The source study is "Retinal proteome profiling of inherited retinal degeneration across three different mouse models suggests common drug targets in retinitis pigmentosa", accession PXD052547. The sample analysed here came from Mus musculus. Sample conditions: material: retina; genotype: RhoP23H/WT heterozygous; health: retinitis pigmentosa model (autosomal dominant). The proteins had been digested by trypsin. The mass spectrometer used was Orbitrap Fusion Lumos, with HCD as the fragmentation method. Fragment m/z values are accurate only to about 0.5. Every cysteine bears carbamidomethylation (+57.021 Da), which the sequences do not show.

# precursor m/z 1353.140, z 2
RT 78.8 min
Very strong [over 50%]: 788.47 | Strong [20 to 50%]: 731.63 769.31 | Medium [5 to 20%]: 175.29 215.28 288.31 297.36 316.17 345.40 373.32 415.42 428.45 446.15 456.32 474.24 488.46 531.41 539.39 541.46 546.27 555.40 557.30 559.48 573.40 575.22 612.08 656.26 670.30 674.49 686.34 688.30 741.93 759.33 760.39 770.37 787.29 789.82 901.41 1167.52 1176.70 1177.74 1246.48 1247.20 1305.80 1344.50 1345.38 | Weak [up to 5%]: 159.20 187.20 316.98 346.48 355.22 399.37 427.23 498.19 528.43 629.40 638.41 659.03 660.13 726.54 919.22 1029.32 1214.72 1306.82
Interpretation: ITGTN(deam)AEVMPAQWEFQIGPCEGIR, confident
Molecular formula: C118H181N31O38S2; Calculated monoisotopic mass: 2704.2625 Da; Matched intensity: 59%; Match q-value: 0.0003; Taxon: Mus musculus; Precursor neutral mass: 2704.265 Da; Stretches of unproven order: I1-T2, G3-T4, M9-Q12, F15-I17, P19-C20
Assignments:
159.20 → immonium W
175.29 → y1
187.20 → a2
215.28 → b2
288.31 → y2
345.40 → y3
355.22 → b4-H2O
373.32 → b4
456.32 → y4-H2O
474.24 → y4
488.46 → b5
531.41 → a6
541.46 → b6-H2O
559.48 → b6
670.30 → b7-H2O
688.30 → b7
731.63 → y6
769.31 → b8-H2O
770.37 → b8-H2O M+1
787.29 → b8
788.47 → y7
1167.52 → y20 2+
1176.70 → y10
1177.74 → y10 M+1
1214.72 → b12
1305.80 → y11
1306.82 → y11 M+1
1344.50 → precursor-H2O 2+